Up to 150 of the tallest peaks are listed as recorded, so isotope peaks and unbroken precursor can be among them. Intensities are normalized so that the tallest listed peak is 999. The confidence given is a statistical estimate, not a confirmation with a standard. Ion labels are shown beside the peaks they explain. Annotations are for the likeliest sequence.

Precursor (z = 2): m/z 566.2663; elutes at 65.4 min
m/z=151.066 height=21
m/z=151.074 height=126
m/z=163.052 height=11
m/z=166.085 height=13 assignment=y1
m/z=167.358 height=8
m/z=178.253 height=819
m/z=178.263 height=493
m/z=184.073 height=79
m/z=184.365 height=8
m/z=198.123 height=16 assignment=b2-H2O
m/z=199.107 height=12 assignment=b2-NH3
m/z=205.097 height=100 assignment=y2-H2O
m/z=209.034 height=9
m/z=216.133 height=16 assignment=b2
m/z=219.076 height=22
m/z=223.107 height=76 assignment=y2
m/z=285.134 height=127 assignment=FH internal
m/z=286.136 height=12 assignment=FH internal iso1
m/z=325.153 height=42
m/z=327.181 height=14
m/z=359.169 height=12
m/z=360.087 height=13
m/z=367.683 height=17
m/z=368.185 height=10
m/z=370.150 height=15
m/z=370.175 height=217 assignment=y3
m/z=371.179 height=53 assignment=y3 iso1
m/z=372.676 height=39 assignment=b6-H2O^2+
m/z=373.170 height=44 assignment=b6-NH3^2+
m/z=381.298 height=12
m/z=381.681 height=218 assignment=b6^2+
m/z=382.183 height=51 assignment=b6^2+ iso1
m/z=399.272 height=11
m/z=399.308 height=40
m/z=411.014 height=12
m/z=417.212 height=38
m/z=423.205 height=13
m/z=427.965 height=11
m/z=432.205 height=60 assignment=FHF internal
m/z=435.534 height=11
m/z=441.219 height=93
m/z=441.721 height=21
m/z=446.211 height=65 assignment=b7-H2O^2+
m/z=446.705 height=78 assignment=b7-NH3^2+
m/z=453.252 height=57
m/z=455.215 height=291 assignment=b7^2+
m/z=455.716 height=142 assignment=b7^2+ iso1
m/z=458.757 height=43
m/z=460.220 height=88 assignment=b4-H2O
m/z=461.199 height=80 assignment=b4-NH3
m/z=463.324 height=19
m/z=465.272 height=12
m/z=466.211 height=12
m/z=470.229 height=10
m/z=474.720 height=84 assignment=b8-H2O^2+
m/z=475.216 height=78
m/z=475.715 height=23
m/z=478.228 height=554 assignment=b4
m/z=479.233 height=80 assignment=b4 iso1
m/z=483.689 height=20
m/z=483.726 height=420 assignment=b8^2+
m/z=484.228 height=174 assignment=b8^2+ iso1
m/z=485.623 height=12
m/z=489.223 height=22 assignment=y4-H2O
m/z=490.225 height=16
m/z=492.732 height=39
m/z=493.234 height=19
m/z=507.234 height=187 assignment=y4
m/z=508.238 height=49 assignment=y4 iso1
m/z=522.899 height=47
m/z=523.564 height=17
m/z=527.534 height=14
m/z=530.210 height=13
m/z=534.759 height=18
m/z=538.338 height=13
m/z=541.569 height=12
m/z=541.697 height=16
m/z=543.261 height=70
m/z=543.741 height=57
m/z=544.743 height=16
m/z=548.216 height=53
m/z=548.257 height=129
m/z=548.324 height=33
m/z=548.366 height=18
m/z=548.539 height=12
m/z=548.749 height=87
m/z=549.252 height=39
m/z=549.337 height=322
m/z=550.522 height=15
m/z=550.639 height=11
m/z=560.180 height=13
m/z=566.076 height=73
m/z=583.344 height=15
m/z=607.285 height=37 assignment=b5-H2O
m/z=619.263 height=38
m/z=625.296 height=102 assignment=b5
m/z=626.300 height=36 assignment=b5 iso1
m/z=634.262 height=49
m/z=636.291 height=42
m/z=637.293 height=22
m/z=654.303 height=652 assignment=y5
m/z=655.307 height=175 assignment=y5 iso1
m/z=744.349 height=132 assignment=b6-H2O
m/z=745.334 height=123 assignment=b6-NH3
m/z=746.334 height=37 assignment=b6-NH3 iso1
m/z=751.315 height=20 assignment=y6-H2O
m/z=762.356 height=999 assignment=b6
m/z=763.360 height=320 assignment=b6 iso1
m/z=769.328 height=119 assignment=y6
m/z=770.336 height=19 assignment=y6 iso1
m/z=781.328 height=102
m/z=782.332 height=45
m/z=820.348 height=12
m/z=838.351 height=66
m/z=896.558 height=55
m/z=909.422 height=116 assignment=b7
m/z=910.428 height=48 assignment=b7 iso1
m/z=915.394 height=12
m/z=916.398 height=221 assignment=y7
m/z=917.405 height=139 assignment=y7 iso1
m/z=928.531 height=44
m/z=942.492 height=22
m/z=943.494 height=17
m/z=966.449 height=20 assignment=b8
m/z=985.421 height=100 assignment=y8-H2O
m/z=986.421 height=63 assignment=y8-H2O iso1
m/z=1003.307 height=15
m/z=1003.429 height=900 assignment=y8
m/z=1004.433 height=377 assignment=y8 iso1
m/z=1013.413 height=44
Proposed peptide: KSFDFHFGF
Match probability: 99%
Not ruled out: none close
Modified residues: none | Chemical formula: C57H70N12O13 | Calculated mass: 1130.5185 Da | Precursor error: -0.4 ppm | Intensity explained: 67% | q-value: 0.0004 | Protein match: Protein unc-119 homolog A (UNC119, Q13432) | Species: Homo sapiens | Residues whose order the peaks leave open: none

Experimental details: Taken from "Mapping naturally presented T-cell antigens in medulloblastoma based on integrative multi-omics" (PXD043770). The sample was prepared from Homo sapiens. The sample: material: brain tumor tissue; clinical group: medulloblastoma; extract: HLA class I immunoprecipitation (W6/32). Protease: none. Instrument = Orbitrap Fusion Lumos; fragmentation = CID.